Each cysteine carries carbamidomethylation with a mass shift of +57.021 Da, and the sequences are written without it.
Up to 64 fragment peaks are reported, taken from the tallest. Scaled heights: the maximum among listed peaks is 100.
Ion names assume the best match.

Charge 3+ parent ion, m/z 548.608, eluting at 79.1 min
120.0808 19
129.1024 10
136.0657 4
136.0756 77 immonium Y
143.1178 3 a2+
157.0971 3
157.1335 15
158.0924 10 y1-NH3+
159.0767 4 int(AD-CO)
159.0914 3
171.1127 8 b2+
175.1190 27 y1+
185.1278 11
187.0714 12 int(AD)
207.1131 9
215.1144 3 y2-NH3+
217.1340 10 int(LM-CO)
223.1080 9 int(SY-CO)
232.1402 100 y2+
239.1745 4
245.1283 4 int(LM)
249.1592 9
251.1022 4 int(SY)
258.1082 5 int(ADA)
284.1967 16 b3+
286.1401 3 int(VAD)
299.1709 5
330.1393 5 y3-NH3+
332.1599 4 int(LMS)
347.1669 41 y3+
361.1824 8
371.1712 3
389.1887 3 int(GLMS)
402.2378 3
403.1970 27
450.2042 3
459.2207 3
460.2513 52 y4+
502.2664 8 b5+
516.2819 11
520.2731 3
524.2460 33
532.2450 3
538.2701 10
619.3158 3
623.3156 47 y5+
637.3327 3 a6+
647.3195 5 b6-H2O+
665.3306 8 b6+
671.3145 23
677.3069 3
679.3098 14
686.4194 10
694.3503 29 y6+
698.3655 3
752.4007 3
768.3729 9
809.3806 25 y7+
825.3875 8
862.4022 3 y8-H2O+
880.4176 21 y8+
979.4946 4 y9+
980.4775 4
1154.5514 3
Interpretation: LGLMSYVADAYLDGR
Assignment confidence: confident
Other candidates: nothing close
Modifications: none
Matched intensity: 66%
Bonds covered: 12 of 14
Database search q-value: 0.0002
From protein: Glycerol-3-phosphate acyltransferase (plsB, P9WI61)
Position in protein: 369-383
Measured neutral mass: 1642.802 Da

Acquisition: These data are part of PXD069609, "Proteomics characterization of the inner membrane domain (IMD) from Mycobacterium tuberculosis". The material is from Mycobacterium tuberculosis TBR27. Sample details: material: inner membrane domain fraction; medium: Middlebrook 7H9 with OADC. Proteins were digested with trypsin. Spectra from Q Exactive.